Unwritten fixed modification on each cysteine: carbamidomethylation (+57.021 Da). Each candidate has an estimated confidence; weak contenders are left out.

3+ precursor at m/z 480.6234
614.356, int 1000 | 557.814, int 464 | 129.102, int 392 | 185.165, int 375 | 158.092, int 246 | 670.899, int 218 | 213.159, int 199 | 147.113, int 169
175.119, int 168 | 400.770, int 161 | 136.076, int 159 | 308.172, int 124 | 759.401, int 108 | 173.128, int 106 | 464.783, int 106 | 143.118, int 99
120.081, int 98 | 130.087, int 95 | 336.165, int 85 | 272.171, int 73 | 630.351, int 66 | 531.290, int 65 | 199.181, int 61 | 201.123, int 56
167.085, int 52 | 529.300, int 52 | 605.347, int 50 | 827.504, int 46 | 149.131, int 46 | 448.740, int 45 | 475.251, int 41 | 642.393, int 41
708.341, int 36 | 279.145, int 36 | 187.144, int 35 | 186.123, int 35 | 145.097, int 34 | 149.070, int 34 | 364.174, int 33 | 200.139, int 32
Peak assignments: y1 = 175.12, y2 = 272.17, y5 = 642.39, y7 = 827.50, y8^2+ = 464.78, y9^2+ = 529.30, y10^2+ = 557.81, y11^2+ = 614.36, y12^2+ = 670.90, b2 = 213.16, y1-NH3 = 158.09, y11-H2O^2+ = 605.35, a2 = 185.17, GK internal = 186.12
Proposed peptide: VLLGETGKEKLPR
Reliability: 99%
Close rivals: none
Modified residues: none
Chemical formula: C64H114N18O19
Share of listed intensity explained: 58%
Backbone bonds with an ion: 9 of 12
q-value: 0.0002
Protein: Small ribosomal subunit protein uS17 (RPS11, P62280)
Species: Homo sapiens
Stretches of unproven order: G7-K8, E9-L11

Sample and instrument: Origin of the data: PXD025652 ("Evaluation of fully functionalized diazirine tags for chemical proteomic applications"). Species sampled: Homo sapiens. The peptides result from digestion with trypsin. Instrument: Orbitrap Fusion Lumos; fragmentation: HCD.